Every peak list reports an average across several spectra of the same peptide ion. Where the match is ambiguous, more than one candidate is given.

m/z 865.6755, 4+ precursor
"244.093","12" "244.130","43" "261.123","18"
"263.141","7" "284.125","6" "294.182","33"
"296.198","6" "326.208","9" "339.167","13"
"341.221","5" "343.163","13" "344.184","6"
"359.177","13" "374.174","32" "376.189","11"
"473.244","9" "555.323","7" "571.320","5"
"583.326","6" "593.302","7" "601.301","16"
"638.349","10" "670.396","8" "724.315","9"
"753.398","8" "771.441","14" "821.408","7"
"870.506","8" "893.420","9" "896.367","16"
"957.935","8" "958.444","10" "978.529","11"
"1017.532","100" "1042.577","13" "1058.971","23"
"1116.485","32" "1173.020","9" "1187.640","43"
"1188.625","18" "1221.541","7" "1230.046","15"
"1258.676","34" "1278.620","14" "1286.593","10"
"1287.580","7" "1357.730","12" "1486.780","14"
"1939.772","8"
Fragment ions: 294.18 is y2 +FK; 724.32 is y6; 896.37 is y8 +GD; 893.42 is y15++; 957.94 is y16++ +E; 1058.97 is y18++ +SD; 1116.49 is y19++ +D; 1173.02 is y20++ +L; 1230.05 is y21++ +N; 1286.59 is y22++ +L; 1221.54 is y21-NH3++; 571.32 is b6-H2O; 670.40 is b7-H2O; 771.44 is b8-H2O; 870.51 is b9-H2O; 341.22 is internal-LNL; 343.16 is internal-NLD; 958.44 is y16++ isotope
Assignment: VIFGATVTVLNLDSDEEQTYRIVGDDEADFK (confidence 0.90)
Modified residues: none | Formula: C152H235N37O55 | Matched intensity: 31% | Bond coverage: 10 of 30 | From protein: Transcription elongation factor GreA (greA, P0A6W5) | Residues: 86-116 | Organism: Escherichia coli | Order not fixed by the main ion series: V1-V9, S14-D15, E17-V23, G24-D25, D26-D29, F30-K31

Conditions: Taxon: Escherichia coli. The spectra were recorded with HCD fragmentation.